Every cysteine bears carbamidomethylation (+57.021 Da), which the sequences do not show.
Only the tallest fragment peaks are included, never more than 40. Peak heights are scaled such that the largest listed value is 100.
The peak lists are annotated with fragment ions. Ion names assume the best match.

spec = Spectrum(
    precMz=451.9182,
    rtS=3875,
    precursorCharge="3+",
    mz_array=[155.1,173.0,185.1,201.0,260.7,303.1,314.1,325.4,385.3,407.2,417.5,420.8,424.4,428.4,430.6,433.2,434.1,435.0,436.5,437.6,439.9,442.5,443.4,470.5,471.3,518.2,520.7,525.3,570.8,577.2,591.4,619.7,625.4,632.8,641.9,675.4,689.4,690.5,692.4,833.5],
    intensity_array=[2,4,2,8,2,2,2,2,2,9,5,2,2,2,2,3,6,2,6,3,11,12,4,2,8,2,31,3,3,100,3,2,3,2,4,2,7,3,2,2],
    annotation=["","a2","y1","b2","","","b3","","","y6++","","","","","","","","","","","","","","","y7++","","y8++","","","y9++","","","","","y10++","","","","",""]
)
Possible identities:
#1 AELVQSFVER(+10)R(+10) (prob. 99%)
Formula: C46[13C]12H96N10[15N]8O18
Calculated monoisotopic mass: 1352.7315 Da
Precursor error: +0.9 ppm
Cleavages seen: 6 of 10
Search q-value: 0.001
Protein match: Phosphate acetyltransferase (pta, P65862)
Position in protein: 79-89
Observed mass: 1352.733 Da

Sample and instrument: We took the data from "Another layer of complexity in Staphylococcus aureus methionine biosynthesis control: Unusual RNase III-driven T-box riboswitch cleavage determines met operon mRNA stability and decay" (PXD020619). Material from Staphylococcus aureus subsp. aureus str. Newman was analysed. Cleavage enzyme: trypsin. Fragmentation | CID. Fragment masses are of low resolution, good to about 0.5 m/z.